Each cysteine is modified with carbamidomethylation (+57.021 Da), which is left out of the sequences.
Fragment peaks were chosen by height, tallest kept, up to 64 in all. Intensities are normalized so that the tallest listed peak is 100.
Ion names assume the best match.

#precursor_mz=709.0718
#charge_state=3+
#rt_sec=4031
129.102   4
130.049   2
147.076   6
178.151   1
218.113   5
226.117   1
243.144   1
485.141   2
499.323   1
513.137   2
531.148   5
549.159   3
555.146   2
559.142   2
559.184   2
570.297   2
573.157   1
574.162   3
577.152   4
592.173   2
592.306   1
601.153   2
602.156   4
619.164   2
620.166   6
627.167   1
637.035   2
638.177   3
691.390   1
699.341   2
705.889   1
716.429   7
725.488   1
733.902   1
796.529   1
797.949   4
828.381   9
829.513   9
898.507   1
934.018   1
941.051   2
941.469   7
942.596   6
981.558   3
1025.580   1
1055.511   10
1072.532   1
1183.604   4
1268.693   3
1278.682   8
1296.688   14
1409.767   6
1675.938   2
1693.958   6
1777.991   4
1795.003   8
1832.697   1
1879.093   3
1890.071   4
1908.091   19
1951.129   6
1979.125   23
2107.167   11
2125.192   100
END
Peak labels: 147.076 = y1 +Q, 218.113 = y2 +A, 716.429 = y7, 829.513 = y8 +L, 942.596 = y9 +L, 570.297 = b5, 699.341 = b6 +E, 828.381 = b7 +E, 941.469 = b8 +L, 1055.511 = b9 +N, 1183.604 = b10 +K, 592.306 = b10^2, 1296.688 = b11 +L, 1409.767 = b12 +L, 733.902 = b13^2 +G, 797.949 = b14^2 +K, 1693.958 = b15 +V, 1795.003 = b16 +T, 1908.091 = b17 +I, 1979.125 = b18 +A, 130.049 = y1-NH3, 1278.682 = b11-H2O, 1675.938 = b15-H2O, 1777.991 = b16-NH3, 1890.071 = b17-H2O, 981.558 = b18-NH3^2, 1268.693 = a11, 1951.129 = a18, 2125.192 = prec, 243.144 = int. NK
Match: AIRNDEELNKLLGKVTIAQ - 99%
Mods: none
Calculated monoisotopic mass: 2124.1903 Da
Intensity explained: 77%
Bonds covered: 14 of 18
Observed mass: 2124.194 Da

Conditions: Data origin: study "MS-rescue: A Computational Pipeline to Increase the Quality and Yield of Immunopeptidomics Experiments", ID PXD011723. The sample analysed here came from Homo sapiens. The sample: strain: Jurkat; material: cells; health: T-cell acute lymphoblastic leukemia; treatment: lysis with sodium deoxycholate; dose: 0.25% (w/v); extract: HLA class I immunoprecipitation (W6/32); fraction: pooled odd fractions. The peptides were measured without protease digestion. Instrument of acquisition: Orbitrap Fusion Lumos.